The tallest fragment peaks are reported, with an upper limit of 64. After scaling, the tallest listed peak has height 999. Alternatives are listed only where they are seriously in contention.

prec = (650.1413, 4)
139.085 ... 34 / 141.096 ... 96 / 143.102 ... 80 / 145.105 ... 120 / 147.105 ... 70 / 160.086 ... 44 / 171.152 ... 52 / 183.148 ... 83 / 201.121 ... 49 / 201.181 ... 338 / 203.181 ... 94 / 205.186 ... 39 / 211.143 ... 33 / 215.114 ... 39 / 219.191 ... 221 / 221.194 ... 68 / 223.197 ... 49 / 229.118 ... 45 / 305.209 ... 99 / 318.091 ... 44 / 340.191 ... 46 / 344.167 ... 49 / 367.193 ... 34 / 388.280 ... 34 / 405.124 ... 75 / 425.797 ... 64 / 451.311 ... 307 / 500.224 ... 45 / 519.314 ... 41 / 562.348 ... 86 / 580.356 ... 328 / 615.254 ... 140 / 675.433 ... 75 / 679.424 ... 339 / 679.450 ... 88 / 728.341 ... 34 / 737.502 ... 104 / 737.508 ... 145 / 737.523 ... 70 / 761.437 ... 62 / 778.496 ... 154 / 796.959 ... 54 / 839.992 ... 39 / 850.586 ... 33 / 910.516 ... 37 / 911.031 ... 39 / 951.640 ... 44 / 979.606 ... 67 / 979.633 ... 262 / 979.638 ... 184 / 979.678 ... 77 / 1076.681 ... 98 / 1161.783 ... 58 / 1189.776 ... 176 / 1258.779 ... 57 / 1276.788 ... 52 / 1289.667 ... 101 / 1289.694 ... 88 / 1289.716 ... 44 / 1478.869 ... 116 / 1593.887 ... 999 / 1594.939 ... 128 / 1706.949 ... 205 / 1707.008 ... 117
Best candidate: (itraq8)-K(itraq8)LEPISSDDLLVVEK(itraq8) (99%)
Modified residues: an iTRAQ 8-plex tag on the N-terminus, an iTRAQ 8-plex tag on K1 and an iTRAQ 8-plex tag on K15; Formula: C96[13C]21H201N26[15N]3O35; Mass error: -3.6 ppm; Bond coverage: 13 of 14; From protein: Myoferlin (Myof, Q69ZN7); Residues: 540-554; Organism: Mus musculus; Precursor neutral mass: 2596.536 Da; Stretches of unproven order: S7-D8
Matched peaks: y(1) at 451.311; y(2) at 580.356; y(3) at 679.424; y(4) at 778.496; y(11)^2+ at 761.437; b(1) at 737.508; b(2) at 850.586; b(2)^2+ at 425.797; b(3) at 979.638; b(4) at 1076.681; b(5) at 1189.776; b(6) at 1276.788; b(8) at 1478.869; b(9) at 1593.887; b(10) at 1707.008; b(11)^2+ at 910.516; y(2)-18 at 562.348; b(6)-18 at 1258.779; a(3) at 951.640; internal PI-28 at 183.148; internal IS at 201.121; internal PI at 211.143; internal DL at 229.118; internal SDD at 318.091; internal SSDD at 405.124; internal PISSDD at 615.254; tag ion at 305.209

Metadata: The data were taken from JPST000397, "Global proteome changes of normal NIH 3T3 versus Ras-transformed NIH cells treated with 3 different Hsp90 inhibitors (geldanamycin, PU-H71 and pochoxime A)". Sample origin: Mus musculus. Recorded for this sample: material: cultured fibroblast cells; time: 24 h treatment; medium: DMEM with 10% fetal bovine serum; mixed in run: normal NIH-3T3 and Ras-transformed NIH-3T3 cells treated with vehicle (DMSO), geldanamycin, PU-H71 or pochoxime A. Digestion enzyme: trypsin. Acquired on TripleTOF 5600.